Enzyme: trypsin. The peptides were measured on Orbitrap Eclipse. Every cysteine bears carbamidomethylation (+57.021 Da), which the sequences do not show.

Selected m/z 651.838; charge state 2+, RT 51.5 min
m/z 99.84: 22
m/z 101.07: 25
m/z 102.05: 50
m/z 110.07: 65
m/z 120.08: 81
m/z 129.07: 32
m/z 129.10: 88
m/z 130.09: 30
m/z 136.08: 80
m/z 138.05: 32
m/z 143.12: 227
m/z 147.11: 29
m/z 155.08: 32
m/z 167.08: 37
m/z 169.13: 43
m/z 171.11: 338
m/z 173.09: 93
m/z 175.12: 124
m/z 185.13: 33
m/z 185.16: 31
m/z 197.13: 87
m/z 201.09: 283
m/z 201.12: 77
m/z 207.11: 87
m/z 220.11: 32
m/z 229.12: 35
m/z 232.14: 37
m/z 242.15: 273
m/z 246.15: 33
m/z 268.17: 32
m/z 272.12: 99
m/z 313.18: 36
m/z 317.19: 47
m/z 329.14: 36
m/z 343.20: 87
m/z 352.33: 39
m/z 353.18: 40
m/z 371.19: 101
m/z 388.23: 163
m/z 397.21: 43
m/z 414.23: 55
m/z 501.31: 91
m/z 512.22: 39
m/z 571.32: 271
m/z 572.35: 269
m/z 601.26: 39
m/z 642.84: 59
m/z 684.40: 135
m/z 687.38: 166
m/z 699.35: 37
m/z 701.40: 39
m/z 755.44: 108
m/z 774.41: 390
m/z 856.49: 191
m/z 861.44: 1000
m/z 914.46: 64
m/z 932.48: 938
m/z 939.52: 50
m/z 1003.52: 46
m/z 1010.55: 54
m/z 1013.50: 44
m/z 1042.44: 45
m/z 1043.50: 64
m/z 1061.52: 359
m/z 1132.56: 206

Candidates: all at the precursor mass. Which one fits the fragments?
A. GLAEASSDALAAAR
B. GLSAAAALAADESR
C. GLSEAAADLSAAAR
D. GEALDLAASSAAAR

Candidate A, GLAEASSDALAAAR. The b and y ion matches total 15 for A, 3 for B, 7 for C and 6 for D.

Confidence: near certain, 99%
Peak assignments: immonium E at 102.05, a2 at 143.12, b2 at 171.11, internal AE-CO at 173.09, y1 at 175.12, internal LA at 185.13, internal AE at 201.09, b3 at 242.15, y2 at 246.15, internal AEA at 272.12, y3 at 317.19, a4 at 343.20, b4-H2O at 353.18, b4 at 371.19, y4 at 388.23, y5 at 501.31, y6 at 572.35, y7 at 687.38, y8 at 774.41, y9 at 861.44, y10-H2O at 914.46, y10 at 932.48, y11-H2O at 1043.50, y11 at 1061.52, y12 at 1132.56